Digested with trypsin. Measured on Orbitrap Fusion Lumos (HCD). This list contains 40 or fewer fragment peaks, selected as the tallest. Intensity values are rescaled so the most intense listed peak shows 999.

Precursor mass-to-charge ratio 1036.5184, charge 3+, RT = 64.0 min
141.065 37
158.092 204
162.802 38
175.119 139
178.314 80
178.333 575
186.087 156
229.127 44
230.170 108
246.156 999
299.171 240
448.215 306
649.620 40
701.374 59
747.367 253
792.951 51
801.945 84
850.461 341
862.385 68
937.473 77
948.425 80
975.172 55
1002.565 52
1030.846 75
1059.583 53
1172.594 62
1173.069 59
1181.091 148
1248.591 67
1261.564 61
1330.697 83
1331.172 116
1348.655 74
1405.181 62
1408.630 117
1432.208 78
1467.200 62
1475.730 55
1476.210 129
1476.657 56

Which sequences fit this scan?
NALLSLAK(+229.16)GDRSEDFGVNEDLADSDAR
Confidence: 0.99

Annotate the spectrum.
175.119 is y1; 246.156 is y2; 448.215 is y4; 747.367 is y7; 862.385 is y8; 1261.564 is y12; 1408.630 is y13; 948.425 is y17^2; 1248.591 is y21^2; 1348.655 is y23^2; 1405.181 is y24^2; 186.087 is b2; 299.171 is b3; 792.951 is b13^2; 850.461 is b14^2; 1181.091 is b20^2; 1467.200 is b26^2; 229.127 is y2-17; 1172.594 is b20-17^2; 158.092 is a2; 1030.846 is parent-17^3; 230.170 is whole tag

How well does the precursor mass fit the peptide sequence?
Error -1.2 ppm vs. calculated m/z 1036.5196.

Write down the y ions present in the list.
y1, y2, y4, y7, y8, y12, y13, y17, y21, y23 and y24.

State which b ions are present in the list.
b2, b3, b13, b14, b20 and b26.

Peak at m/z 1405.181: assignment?
m/z 1405.181: y24^2, the last 24 residues (LSLAKGDRSEDFGVNEDLADSDAR), charge 2+.